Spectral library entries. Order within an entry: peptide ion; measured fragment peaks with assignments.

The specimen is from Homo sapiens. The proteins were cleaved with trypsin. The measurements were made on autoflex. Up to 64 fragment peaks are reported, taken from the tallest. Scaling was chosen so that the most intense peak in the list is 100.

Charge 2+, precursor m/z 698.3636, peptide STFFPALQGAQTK
189.086 4 b2
283.165 3
295.140 3
300.189 3
313.134 3
318.144 16 b3-H2O
324.144 5
336.156 7 b3
375.164 3
408.188 3
421.189 4
440.194 3
455.246 3
457.253 14 y9 2+
457.747 3
457.774 3
484.218 4
498.266 3
530.789 5 y10 2+
531.295 7
535.228 3
535.243 3
538.240 3
552.780 3
560.344 4
570.264 3
580.303 3
591.784 5
601.784 4
615.320 5
632.279 3
632.332 11 y6
632.353 4
641.815 3
651.311 3 b6
654.356 3
668.775 4
670.347 3
672.358 3
677.358 4
677.851 3
689.815 4
694.362 3
700.341 5
723.369 4
727.352 3
745.419 18 y7
767.412 3
789.362 3
816.451 11 y8
827.336 4
830.429 5
882.464 3
901.427 3
913.508 100 y9
940.406 3
940.434 3
949.548 6
950.474 4
958.498 5
1041.508 3
1060.580 17 y10
1070.477 7
1182.543 8
Confidence: 99%